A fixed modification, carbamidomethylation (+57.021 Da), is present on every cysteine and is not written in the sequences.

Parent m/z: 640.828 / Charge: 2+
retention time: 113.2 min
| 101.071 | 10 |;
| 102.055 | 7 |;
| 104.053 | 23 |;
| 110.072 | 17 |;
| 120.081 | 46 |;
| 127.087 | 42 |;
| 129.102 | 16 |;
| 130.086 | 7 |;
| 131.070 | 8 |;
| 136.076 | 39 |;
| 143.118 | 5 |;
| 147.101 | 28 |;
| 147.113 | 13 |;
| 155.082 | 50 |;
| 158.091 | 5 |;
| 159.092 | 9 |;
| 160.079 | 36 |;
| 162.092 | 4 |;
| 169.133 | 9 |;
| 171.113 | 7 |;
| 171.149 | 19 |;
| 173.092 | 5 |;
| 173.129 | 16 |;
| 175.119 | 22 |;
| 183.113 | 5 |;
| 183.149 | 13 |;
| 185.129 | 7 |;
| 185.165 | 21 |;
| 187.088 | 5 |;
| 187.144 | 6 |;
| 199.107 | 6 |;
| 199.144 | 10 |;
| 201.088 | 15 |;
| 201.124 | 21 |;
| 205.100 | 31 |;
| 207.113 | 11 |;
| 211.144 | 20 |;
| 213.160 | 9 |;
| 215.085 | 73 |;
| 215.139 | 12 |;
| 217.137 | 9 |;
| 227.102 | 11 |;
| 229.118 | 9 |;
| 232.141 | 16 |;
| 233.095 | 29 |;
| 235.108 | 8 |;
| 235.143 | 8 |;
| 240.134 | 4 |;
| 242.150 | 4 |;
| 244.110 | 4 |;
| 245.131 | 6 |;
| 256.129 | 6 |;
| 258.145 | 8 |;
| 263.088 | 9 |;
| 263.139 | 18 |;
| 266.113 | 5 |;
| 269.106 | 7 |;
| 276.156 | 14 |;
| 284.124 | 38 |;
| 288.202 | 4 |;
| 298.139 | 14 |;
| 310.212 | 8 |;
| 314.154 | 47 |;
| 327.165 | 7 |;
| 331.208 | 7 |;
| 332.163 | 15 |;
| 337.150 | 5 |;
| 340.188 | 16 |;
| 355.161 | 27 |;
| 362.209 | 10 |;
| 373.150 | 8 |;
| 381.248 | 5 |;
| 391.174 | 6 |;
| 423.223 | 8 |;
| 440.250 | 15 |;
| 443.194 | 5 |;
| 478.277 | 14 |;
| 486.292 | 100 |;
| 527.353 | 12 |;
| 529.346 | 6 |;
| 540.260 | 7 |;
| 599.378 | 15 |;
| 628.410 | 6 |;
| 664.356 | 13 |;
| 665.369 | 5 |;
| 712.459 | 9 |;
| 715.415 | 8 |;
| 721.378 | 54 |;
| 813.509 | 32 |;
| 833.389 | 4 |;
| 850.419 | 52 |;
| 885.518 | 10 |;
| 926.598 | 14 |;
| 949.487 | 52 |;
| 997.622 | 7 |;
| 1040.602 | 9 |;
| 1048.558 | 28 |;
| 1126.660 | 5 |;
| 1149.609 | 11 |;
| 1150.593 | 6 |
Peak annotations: 215.085 b2-H2O+, 721.378 y6+, 850.419 y7+, 949.487 y8+, 314.154 b3-H2O+, 120.081 immonium F, 205.100 a2+, 233.095 b2+, 1048.558 y9+, 104.053 immonium M, 175.119 y1+, 232.141 y2+, 332.163 b3+, 478.277 y4+, 664.356 y5+, 1149.609 y10+, 159.092 immonium W, 373.150 int. EGW, 331.208 y3+, 102.055 immonium E, 391.174 int. GWF, 158.091 y1-NH3+, 833.389 y7-NH3+
Peptide candidates:
1. MTVVEGWFVGR (high, 99%)
Mods: none
Chemical formula: C59H89N15O15S
Calculated mass: 1279.6383 Da
Cleavages seen: 10 of 10
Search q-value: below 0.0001
Protein's organism: Chlamydomonas reinhardtii
Order taken from the database: none

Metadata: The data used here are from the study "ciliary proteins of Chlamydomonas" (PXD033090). Sampled organism(s): Chlamydomonas reinhardtii. The sample: strain: 21gr (CC-1690, mt+); genotype: wild type; material: cilia. Enzymatic digestion was performed using trypsin. The measurements used Q Exactive HF as the mass spectrometer and HCD for fragmentation.